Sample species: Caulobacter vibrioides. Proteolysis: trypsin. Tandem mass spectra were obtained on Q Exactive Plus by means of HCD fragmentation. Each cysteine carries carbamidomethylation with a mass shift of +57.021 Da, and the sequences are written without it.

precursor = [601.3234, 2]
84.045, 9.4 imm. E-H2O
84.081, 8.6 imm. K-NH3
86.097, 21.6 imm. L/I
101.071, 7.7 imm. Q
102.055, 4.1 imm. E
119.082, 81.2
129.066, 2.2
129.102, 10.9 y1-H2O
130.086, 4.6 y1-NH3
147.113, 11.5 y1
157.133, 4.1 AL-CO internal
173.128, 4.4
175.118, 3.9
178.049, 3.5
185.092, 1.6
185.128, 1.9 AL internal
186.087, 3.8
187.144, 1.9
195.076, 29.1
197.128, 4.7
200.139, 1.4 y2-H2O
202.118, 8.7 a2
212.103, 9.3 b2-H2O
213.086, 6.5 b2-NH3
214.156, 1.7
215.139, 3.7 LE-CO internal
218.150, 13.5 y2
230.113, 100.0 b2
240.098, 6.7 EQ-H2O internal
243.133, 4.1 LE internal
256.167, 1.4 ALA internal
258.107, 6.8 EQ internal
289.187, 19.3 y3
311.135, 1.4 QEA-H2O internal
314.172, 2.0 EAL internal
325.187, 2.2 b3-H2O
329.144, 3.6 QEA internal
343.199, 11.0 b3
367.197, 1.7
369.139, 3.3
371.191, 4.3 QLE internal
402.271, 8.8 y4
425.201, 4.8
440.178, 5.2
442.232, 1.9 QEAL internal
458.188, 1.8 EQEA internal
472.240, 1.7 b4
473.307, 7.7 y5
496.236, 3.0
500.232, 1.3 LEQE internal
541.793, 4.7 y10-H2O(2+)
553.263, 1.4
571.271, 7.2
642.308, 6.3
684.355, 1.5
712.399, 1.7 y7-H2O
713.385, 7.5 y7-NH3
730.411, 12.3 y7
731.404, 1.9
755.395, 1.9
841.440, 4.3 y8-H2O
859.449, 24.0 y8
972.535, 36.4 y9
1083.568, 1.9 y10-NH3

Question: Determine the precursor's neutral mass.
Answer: Neutral mass: 1200.632 Da; formula: (m/z − 1.00728) × 2.

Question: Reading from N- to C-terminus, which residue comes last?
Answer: Lysine, i.e. K.

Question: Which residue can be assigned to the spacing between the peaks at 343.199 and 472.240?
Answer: For a gap of 129.041, the match is glutamate (E), with residue mass 129.043.

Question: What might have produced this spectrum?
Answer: TQLEQEALAAK, secure

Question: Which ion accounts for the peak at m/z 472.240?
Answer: m/z 472.240 is assigned as b4, that is, the first 4 residues (TQLE), charge 1+.

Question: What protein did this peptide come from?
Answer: Stomatin/prohibitin-related protein (CCNA_02619, A0A0H3CA87), residues 227 to 237.

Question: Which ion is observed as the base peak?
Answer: m/z 230.113: b2, the first 2 residues (TQ), charge 1+.